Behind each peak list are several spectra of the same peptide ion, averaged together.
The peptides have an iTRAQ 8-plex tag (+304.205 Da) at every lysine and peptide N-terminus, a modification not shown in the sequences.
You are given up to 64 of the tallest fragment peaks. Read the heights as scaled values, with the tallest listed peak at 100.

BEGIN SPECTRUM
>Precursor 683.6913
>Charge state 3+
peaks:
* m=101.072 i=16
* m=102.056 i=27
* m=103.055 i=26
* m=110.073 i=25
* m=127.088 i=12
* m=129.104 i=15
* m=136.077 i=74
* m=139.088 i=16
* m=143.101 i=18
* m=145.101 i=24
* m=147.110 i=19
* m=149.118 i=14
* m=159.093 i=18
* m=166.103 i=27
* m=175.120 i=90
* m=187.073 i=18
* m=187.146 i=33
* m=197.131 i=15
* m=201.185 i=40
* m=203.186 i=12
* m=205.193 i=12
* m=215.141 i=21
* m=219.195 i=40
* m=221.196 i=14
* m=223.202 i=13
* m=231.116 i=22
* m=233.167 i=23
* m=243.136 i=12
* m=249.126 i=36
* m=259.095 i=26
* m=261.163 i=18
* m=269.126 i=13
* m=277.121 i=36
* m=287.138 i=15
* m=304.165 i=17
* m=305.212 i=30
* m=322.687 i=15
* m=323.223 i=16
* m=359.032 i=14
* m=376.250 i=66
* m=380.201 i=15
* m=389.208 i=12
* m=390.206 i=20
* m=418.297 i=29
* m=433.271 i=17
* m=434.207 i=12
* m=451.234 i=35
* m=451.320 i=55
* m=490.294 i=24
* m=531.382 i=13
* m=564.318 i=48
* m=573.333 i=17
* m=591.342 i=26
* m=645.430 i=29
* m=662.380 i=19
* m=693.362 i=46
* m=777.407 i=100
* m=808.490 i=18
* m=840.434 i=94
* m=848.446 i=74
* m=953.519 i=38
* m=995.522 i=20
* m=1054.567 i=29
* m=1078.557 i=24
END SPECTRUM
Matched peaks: 175.12: y1 +R, 304.17: y2 +E, 451.23: y3 +F, 564.32: y4 +L, 693.36: y5 +E, 840.43: y6 +F, 953.52: y7 +L, 1054.57: y8 +T, 376.25: b1 +A, 433.27: b2 +G, 490.29: b3 +G, 591.34: b4 +T, 662.38: b5 +A, 777.41: b6 +D, 848.45: b7 +A, 995.52: b8 +F, 287.14: y2-17, 434.21: y3-17, 573.33: b4-18, 1078.56: b9-18, 187.07: internal AD, 187.15: internal TL-28, 197.13: internal TL-18, 215.14: internal TL, 231.12: internal FT-18, 233.17: internal LF-28, 243.14: internal EL, 249.13: internal FT, 261.16: internal LF, 277.12: internal FE, 390.21: internal LFE, 102.06: imm(E), 305.21: cleaved tag
Best hit: AGGTADAFTLFELFER (0.99)
PTMs: only the fixed ones; Molecular formula: C87[13C]7H141N22[15N]O28; Calculated monoisotopic mass: 2048.0522 Da; Backbone bonds with an ion: 15 of 15; Organism: Escherichia coli; Order not fixed by the main ion series: none

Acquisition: Organism: Escherichia coli. Fragmentation method: HCD.